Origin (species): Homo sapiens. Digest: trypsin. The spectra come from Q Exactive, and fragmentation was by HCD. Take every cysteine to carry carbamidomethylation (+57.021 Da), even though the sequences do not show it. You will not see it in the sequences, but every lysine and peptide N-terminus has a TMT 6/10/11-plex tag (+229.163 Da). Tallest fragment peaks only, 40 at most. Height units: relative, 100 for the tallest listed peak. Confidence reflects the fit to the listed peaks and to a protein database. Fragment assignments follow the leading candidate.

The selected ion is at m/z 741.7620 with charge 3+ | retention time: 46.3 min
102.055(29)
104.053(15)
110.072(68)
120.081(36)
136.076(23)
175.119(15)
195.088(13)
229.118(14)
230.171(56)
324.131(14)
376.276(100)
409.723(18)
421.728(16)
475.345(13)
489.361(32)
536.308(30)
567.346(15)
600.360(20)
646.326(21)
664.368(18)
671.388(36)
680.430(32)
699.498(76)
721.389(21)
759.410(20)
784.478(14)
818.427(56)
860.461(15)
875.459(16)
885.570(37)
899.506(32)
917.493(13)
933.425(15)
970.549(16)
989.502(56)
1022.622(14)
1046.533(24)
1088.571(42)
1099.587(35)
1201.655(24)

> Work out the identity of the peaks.
376.276 → y1
699.498 → y4
110.072 → immonium H
989.502 → b7
230.171 → whole tag
1088.571 → b8
885.570 → y6
489.361 → y2
102.055 → immonium E
1201.655 → b9
646.326 → b4
759.410 → b5
860.461 → b6
229.118 → int(EV)
324.131 → int(HGE)
1022.622 → y7
195.088 → int(HG)

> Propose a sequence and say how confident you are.
#1 EGETITEVIHGEPIIK (0.99)
Probable co-eluting peptide: LQEALDAEMLEDEAGGGGAGPGGACK [z=4] - y2 536.308, b3 600.360, y4 664.368, y5 721.389, b5 784.478, y7 875.459, b6 899.506, b7 970.549, b8 1099.587